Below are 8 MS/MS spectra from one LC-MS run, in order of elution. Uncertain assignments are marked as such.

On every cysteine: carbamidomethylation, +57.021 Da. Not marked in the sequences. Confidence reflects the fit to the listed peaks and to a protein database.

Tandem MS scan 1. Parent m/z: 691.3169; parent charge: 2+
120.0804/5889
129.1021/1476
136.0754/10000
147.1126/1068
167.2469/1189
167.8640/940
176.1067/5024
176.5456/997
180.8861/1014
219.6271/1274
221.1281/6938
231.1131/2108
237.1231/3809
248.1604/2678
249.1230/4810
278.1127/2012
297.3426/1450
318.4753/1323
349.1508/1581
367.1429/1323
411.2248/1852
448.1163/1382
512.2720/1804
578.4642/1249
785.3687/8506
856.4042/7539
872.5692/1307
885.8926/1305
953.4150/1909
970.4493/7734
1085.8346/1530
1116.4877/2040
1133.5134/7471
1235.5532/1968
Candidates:
#1 FTYNAGTDTYTK	firm, 99%
Modifications: none
Elemental formula: C62H88N14O22
Calculated monoisotopic mass: 1380.6198 Da
Mass error: -0.4 ppm
Order taken from the database: F1-T2, G6-D8
Interpreted peaks:
m/z 120.08: immonium F
m/z 129.10: y(1)-H2O
m/z 136.08: immonium Y
m/z 147.11: y(1)
m/z 221.13: a(2)
m/z 231.11: b(2)-H2O
m/z 248.16: y(2)
m/z 249.12: b(2)
m/z 278.11: int YN
m/z 349.15: int YNA
m/z 411.22: y(3)
m/z 512.27: y(4)
m/z 785.37: y(7)
m/z 856.40: y(8)
m/z 970.45: y(9)
m/z 1116.49: y(10)-NH3
m/z 1133.51: y(10)

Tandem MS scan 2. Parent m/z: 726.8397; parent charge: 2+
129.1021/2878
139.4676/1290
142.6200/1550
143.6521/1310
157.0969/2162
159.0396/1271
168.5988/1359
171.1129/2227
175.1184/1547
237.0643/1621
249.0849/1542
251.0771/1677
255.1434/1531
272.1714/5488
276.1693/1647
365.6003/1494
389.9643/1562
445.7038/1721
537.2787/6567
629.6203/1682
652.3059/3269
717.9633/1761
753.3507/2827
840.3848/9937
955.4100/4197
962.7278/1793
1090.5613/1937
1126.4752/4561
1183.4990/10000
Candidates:
#1 VGLGGNDSTDFNTR	firm, 99%
Modifications: none
Elemental formula: C59H93N19O24
Calculated monoisotopic mass: 1451.6641 Da
Mass error: +0.5 ppm
Order taken from the database: V1-G2, G5-N6, F11-N12
Interpreted peaks:
m/z 129.10: a(2)
m/z 157.10: b(2)
m/z 171.11: int GL
m/z 175.12: y(1)
m/z 276.17: y(2)
m/z 537.28: y(4)
m/z 652.31: y(5)
m/z 753.35: y(6)
m/z 840.38: y(7)
m/z 955.41: y(8)
m/z 1126.48: y(10)
m/z 1183.50: y(11)

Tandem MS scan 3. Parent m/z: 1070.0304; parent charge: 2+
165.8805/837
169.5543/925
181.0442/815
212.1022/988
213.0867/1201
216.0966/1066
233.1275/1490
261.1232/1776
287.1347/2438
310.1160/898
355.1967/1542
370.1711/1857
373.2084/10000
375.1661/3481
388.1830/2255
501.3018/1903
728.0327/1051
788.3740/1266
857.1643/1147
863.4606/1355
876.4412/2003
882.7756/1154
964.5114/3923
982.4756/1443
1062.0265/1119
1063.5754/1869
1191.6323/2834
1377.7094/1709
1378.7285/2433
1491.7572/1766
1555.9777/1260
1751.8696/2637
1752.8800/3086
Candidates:
#1 TGQTPYNWQVTNFTKPEK	firm, 99%
Modifications: none
Elemental formula: C97H143N25O30
Calculated monoisotopic mass: 2138.0433 Da
Mass error: +1.4 ppm
Order taken from the database: T1-Q3, P5-Y6, N12-T14, P16-K18
Interpreted peaks:
m/z 216.10: int TN
m/z 233.13: int PY-CO
m/z 261.12: int PY
m/z 287.13: b(3)
m/z 355.20: y(3)-H2O
m/z 370.17: b(4)-H2O
m/z 373.21: y(3)
m/z 375.17: int PYN
m/z 388.18: b(4)
m/z 501.30: y(4)
m/z 788.37: int PYNWQV
m/z 863.46: y(7)
m/z 876.44: y(14) 2+
m/z 964.51: y(8)
m/z 982.48: y(16)-NH3 2+
m/z 1063.58: y(9)
m/z 1191.63: y(10)
m/z 1377.71: y(11)
m/z 1491.76: y(12)
m/z 1751.87: y(14)
m/z 1752.88: y(14) 13C

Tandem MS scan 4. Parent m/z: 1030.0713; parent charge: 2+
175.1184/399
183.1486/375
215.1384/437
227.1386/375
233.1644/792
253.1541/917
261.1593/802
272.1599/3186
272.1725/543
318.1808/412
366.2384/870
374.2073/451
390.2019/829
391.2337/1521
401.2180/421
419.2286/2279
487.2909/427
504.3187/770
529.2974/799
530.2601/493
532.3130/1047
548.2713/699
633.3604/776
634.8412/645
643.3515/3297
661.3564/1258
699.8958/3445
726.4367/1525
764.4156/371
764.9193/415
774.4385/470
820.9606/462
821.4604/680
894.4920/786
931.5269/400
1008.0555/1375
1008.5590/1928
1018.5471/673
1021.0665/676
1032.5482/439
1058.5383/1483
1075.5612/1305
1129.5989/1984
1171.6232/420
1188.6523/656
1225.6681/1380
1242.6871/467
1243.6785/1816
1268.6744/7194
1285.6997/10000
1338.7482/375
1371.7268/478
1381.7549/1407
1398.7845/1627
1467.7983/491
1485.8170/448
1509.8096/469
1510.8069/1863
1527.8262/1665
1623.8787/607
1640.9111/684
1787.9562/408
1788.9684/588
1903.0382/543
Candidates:
#1 TGLFIELPIGYEAQVRPR	firm, 99%
Modifications: none
Elemental formula: C95H151N25O26
Calculated monoisotopic mass: 2058.1262 Da
Mass error: +0.9 ppm
Order taken from the database: T1-L3, Y11-E12, A13-R16
Interpreted peaks:
m/z 175.12: y(1)
m/z 233.16: int LF-CO
m/z 261.16: int LF
m/z 272.16: b(3)
m/z 272.17: y(2)
m/z 318.18: int GLF
m/z 390.20: int FIE
m/z 391.23: a(4)
m/z 401.22: b(4)-H2O
m/z 419.23: b(4)
m/z 504.32: a(5)
m/z 532.31: b(5)
m/z 633.36: a(6)
m/z 634.84: y(11)-NH3 2+
m/z 643.35: y(11) 2+
m/z 661.36: b(6)
m/z 699.90: y(12) 2+
m/z 726.44: y(6)
m/z 764.42: y(13) 2+
m/z 764.92: y(13) 2+ 13C
m/z 774.44: b(7)
m/z 820.96: y(14) 2+
m/z 821.46: y(14) 2+ 13C
m/z 894.49: b(16) 2+
m/z 1018.55: y(8)
m/z 1021.07: p-H2O 2+
m/z 1058.54: y(9)-NH3
m/z 1075.56: y(9)
m/z 1171.62: y(10)-NH3
m/z 1188.65: y(10)
m/z 1268.67: y(11)-NH3
m/z 1285.70: y(11)
m/z 1381.75: y(12)-NH3
m/z 1398.78: y(12)
m/z 1509.81: y(13)-H2O
m/z 1510.81: y(13)-NH3
m/z 1527.83: y(13)
m/z 1623.88: y(14)-NH3
m/z 1640.91: y(14)
m/z 1787.96: b(16)
m/z 1788.97: b(16) 13C

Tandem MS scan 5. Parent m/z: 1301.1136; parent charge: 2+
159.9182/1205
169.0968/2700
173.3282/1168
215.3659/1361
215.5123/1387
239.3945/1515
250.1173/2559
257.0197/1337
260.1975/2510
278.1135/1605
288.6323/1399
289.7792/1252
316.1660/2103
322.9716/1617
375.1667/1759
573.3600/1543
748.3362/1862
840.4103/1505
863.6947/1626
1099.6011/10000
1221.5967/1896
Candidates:
#1 NYPAFLM(ox)GDFNSEPETAQIAEIK	tentative, 60%
Interpreted peaks:
m/z 169.10: int PA
m/z 250.12: a(2)
m/z 260.20: y(2)
m/z 278.11: b(2)
m/z 316.17: int PAF
m/z 375.17: b(3)
m/z 573.36: y(5)
m/z 1099.60: y(10)

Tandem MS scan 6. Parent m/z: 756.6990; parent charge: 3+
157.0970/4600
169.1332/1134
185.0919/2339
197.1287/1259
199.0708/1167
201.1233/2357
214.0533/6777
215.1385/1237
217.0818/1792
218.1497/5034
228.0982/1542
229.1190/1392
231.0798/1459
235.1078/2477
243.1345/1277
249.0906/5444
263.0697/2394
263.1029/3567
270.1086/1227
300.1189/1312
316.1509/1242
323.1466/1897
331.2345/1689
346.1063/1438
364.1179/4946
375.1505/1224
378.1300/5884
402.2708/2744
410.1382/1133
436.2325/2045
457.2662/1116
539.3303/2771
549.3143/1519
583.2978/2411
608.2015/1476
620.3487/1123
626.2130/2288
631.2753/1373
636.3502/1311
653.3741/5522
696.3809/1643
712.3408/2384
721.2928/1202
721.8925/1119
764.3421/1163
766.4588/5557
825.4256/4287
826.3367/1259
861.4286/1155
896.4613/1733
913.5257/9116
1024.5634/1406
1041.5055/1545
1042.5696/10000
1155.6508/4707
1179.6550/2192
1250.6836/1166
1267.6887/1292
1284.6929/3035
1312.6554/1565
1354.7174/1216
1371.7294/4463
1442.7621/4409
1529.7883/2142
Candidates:
#1 TM(ox)DFDLSASELEFINHAIAK	firm, 99%
Modifications: oxidation on M2
Elemental formula: C100H154N24O34S
Calculated monoisotopic mass: 2267.0780 Da
Mass error: -1.2 ppm
Order taken from the database: T1-M2, F4-D5, A19-K20
Interpreted peaks:
m/z 185.09: b(2)-CH4SO
m/z 199.07: int SE-H2O
m/z 201.12: y(2)-NH3
m/z 215.14: int EL-CO
m/z 217.08: int SE
m/z 218.15: y(2)
m/z 229.12: int DL
m/z 231.08: b(2)-H2O
m/z 235.11: int DF-CO
m/z 243.13: int EL
m/z 249.09: b(2)
m/z 263.07: int M(ox)D
m/z 263.10: int DF
m/z 300.12: b(3)-CH4SO
m/z 316.15: int DLS
m/z 323.15: int NHA
m/z 331.23: y(3)
m/z 346.11: b(3)-H2O
m/z 364.12: b(3)
m/z 375.15: int SASE
m/z 378.13: int DFD
m/z 402.27: y(4)
m/z 410.14: int M(ox)DF
m/z 436.23: int INHA
m/z 457.27: y(8) 2+
m/z 539.33: y(5)
m/z 608.20: b(5)-H2O
m/z 626.21: b(5)
m/z 636.35: y(6)-NH3
m/z 653.37: y(6)
m/z 721.29: b(6)-H2O
m/z 721.89: y(13) 2+
m/z 766.46: y(7)
m/z 826.34: b(7)
m/z 913.53: y(8)
m/z 1024.56: y(9)-H2O
m/z 1042.57: y(9)
m/z 1155.65: y(10)
m/z 1284.69: y(11)
m/z 1371.73: y(12)
m/z 1442.76: y(13)
m/z 1529.79: y(14)

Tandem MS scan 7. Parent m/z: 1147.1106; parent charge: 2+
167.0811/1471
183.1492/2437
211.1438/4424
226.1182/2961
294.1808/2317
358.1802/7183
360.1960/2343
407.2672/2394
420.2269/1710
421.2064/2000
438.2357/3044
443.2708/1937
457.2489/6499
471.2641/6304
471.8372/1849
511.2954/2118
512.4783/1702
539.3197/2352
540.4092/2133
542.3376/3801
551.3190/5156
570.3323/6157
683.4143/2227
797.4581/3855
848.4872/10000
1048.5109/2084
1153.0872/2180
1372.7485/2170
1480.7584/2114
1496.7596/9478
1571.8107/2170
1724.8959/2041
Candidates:
#1 LPIM(ox)VLNPESTSFPSIIQYK	good, 90%
Modifications: oxidation on M4
Elemental formula: C106H169N23O31S
Calculated monoisotopic mass: 2292.2076 Da
Mass error: -0.4 ppm
Order taken from the database: L1-P2, I3-M4, P8-F13, P14-I16, Q18-K20
Interpreted peaks:
m/z 183.15: a(2)
m/z 211.14: b(2)
m/z 358.18: int PIM(ox)
m/z 360.20: int IM(ox)V
m/z 407.27: b(4)-CH4SO
m/z 420.23: y(3)-H2O
m/z 421.21: y(3)-NH3
m/z 438.24: y(3)
m/z 443.27: a(4)
m/z 457.25: int PIM(ox)V
m/z 471.26: b(4)
m/z 539.32: int PSIIQ
m/z 542.34: a(5)
m/z 551.32: y(4)
m/z 570.33: b(5)
m/z 683.41: b(6)
m/z 797.46: b(7)
m/z 848.49: y(7)
m/z 1496.76: y(13)
m/z 1724.90: b(16)-H2O

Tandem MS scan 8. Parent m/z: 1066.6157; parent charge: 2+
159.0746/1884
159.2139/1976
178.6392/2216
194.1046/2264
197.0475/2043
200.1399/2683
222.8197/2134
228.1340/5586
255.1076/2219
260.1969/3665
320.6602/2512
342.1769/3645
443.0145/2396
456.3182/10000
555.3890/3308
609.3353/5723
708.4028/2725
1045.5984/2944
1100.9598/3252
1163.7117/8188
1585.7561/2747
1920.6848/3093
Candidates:
#1 NINLGMAAALPNGNLIVPVIK	good, 90%
Modifications: none
Elemental formula: C96H166N26O26S
Calculated monoisotopic mass: 2131.2187 Da
Mass error: -0.9 ppm
Order taken from the database: N1-I2, L4-L10, P11-I16, P18-V19, I20-K21
Interpreted peaks:
m/z 200.14: a(2)
m/z 228.13: b(2)
m/z 260.20: y(2)
m/z 342.18: b(3)
m/z 456.32: y(4)
m/z 555.39: y(5)
m/z 609.34: int PNGNLI
m/z 1163.71: y(11)

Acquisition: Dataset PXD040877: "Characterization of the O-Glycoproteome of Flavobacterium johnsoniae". The origin of the sample is Flavobacterium johnsoniae UW101. Experimental condition: strain: UW101; extract: SDS-PAGE gel bands, trypsin digest. The proteins had been digested by trypsin. Instrument | Orbitrap Fusion Lumos.